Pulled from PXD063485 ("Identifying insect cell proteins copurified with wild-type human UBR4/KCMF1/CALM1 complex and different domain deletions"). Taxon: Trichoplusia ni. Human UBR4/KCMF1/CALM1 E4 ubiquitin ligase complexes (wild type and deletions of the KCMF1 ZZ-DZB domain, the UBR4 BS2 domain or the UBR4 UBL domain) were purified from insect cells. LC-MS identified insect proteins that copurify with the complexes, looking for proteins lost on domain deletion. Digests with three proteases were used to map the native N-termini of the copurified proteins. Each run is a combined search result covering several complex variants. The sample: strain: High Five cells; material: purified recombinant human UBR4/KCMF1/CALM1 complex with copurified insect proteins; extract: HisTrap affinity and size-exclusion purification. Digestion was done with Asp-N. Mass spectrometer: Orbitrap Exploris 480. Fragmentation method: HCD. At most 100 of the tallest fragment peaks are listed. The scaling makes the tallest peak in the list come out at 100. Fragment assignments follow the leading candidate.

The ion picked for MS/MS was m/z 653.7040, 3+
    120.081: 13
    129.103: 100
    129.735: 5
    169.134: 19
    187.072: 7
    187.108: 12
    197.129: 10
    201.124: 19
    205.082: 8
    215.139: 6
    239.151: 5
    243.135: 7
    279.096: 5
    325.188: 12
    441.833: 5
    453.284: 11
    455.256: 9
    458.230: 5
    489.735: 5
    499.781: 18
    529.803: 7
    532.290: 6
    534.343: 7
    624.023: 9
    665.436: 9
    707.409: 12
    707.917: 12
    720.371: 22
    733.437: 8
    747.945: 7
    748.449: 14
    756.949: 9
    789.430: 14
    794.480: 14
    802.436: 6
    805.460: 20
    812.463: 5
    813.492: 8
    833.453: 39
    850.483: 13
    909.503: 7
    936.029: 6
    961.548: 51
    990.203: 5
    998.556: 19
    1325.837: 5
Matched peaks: 205.08 is y2 +DA, 802.44 is y7, 998.56 is y9 +PV, 499.78 is y9++, 532.29 is b4, 720.37 is b6 +ST, 833.45 is b7 +L, 961.55 is b8 +K, 529.80 is b9++ +P, 707.41 is b12++ +VQK, 756.95 is b13++ +V, 813.49 is b14++ +L, 187.07 is y2-H2O, 747.95 is b13-H2O++, 201.12 is a2, 805.46 is a7, 169.13 is PV-CO internal, 197.13 is PV internal, 215.14 is TL internal, 243.14 is LE internal, 325.19 is PVQ internal, 453.28 is KPVQ internal, 665.44 is PVQKVL internal, 120.08 is immonium F, 707.92 is b12++ 13C
First choice: DLFRSTLKPVQKVLEDA
Estimated confidence: high, 99%
Modifications: none
Molecular formula: C88H147N23O27
Monoisotopic mass: 1958.0837 Da
Mass error: +3.3 ppm
Measured neutral mass: 1958.090 Da
Stretches of unproven order: D1-R4, S5-T6, Q11-K12, D16-A17